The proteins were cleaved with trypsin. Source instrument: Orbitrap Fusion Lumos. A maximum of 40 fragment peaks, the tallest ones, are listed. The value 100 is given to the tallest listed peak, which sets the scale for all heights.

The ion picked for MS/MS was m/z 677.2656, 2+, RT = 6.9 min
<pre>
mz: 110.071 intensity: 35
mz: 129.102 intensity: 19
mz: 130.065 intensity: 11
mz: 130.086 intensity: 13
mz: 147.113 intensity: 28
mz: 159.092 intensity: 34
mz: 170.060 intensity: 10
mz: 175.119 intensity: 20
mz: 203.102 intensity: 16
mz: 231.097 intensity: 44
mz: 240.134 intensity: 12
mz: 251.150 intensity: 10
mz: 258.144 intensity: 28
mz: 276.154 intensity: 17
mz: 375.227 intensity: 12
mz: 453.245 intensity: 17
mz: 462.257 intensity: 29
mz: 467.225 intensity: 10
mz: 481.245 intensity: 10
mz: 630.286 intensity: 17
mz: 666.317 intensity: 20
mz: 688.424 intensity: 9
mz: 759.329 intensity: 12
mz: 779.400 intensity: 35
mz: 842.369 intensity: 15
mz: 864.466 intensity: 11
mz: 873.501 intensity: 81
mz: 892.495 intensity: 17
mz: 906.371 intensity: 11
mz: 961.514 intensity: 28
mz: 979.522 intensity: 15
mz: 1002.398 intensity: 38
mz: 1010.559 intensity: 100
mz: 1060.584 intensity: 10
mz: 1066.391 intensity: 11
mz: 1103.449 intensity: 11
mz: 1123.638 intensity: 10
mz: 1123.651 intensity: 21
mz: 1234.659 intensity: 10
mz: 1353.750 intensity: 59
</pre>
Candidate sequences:
1) WTC(cam)M(ox)EYYER - probable, 90%
PTMs: carbamidomethylation on C3 and oxidation on M4 | Calculated monoisotopic mass: 1352.5166 Da | Precursor mass error: +0.1 ppm | Bond coverage: 6 of 8 | Neutral mass: 1352.517 Da
Fragment matches: 175.119 = y1+; 467.225 = y3+; 630.286 = y4+; 759.329 = y5+; 906.371 = y6+; 1066.391 = y7+; 842.369 = y6-CH4SO+; 1002.398 = y7-CH4SO+; 1103.449 = y8-CH4SO+; 159.092 = W immonium